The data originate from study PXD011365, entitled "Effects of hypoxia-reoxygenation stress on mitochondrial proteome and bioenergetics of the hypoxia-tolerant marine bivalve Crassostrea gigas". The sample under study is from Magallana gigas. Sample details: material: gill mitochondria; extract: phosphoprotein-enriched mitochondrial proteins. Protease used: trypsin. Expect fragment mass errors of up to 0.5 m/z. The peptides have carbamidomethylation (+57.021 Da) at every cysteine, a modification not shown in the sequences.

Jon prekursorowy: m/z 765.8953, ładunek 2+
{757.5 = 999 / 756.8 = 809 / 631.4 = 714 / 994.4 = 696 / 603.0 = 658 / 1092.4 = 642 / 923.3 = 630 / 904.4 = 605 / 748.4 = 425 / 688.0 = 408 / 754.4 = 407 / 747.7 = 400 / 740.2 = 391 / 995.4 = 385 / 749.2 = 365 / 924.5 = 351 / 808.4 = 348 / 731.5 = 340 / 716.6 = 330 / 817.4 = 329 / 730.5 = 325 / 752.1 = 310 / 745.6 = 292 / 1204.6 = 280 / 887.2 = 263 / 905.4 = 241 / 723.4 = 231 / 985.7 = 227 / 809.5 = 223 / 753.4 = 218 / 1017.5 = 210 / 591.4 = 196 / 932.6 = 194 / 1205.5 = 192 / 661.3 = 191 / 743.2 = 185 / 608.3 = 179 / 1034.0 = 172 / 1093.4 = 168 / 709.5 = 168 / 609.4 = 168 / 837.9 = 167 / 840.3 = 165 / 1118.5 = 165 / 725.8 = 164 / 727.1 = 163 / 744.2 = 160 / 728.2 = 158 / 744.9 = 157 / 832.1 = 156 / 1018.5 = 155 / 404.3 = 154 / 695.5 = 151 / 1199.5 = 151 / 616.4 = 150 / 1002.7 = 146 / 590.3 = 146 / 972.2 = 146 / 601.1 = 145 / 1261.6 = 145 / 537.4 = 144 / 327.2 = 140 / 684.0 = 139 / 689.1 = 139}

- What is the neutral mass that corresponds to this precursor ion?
  In daltons, 1529.776, from (m/z − 1.00728) × 2.

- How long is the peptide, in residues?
  A total of 14 residues.

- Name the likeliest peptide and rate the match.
  VGLGPIADFQETQR
Match probability: 0.99
Close rivals: none in contention

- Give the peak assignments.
  b4 (327.2) | y3 (404.3) | b6 (537.4) | b7-H2O (590.3) | y10++ (603.0) | b7 (608.3) | y11++ (631.4) | y5 (661.3) | y12++ (688.0) | y13++ (716.6) | b8 (723.4) | p-H2O++ (756.8) | y6 (808.4) | y6 isotope (809.5) | y7 (923.3) | y7 isotope (924.5) | y8 (994.4) | y8 isotope (995.4) | y10 (1204.6) | y10 isotope (1205.5) | y11 (1261.6)

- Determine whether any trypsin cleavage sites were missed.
  Missed cleavages: none.